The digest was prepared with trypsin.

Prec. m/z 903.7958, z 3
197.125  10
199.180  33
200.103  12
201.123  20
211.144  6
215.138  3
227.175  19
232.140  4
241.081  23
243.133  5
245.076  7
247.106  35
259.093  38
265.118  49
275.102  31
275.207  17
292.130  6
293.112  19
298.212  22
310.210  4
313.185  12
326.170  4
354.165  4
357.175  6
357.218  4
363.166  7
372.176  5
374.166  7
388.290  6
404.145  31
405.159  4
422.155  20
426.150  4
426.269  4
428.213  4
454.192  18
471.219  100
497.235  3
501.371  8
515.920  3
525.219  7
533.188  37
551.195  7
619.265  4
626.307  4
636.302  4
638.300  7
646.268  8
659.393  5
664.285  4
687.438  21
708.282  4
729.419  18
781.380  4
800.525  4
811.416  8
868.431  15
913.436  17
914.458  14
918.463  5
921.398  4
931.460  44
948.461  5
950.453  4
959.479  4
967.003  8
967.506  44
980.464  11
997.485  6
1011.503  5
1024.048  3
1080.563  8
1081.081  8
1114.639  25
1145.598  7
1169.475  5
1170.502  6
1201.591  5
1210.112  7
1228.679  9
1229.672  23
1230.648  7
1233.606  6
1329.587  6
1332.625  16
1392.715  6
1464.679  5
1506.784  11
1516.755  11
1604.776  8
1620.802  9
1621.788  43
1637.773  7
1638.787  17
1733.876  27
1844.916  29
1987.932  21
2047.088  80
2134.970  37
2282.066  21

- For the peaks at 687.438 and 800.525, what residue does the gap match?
  Subtraction gives 113.087, which matches the residue mass of leucine or isoleucine (L/I) (113.084).

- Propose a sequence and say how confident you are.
  1) EYEEILAQIDNYNGEQLGELIKK - confident

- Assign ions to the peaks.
  265.118 -> a2 | 275.102 -> b2-H2O | 275.207 -> y2 | 293.112 -> b2 | 298.212 -> int ILA | 313.185 -> int LAQ | 354.165 -> int EEI-H2O | 357.175 -> int QID | 372.176 -> int EEI | 388.290 -> y3 | 404.145 -> b3-H2O | 422.155 -> b3 | 426.269 -> int ILAQ | 428.213 -> int AQID | 471.219 -> int QIDN | 501.371 -> y4 | 533.188 -> b4-H2O | 551.195 -> b4 | 646.268 -> b5-H2O | 664.285 -> b5 | 687.438 -> y6 | 800.525 -> y7 | 967.003 -> y17++ | 1114.639 -> y10 | 1228.679 -> y11 | 1620.802 -> y14 | 1733.876 -> y15 | 1844.916 -> y16-NH3

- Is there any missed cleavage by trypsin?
  n = 1; after K22.

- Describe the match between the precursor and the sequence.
  The mass error is +4.1 ppm, as the calculated m/z is 903.7921.

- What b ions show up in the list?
  b2, b3, b4 and b5.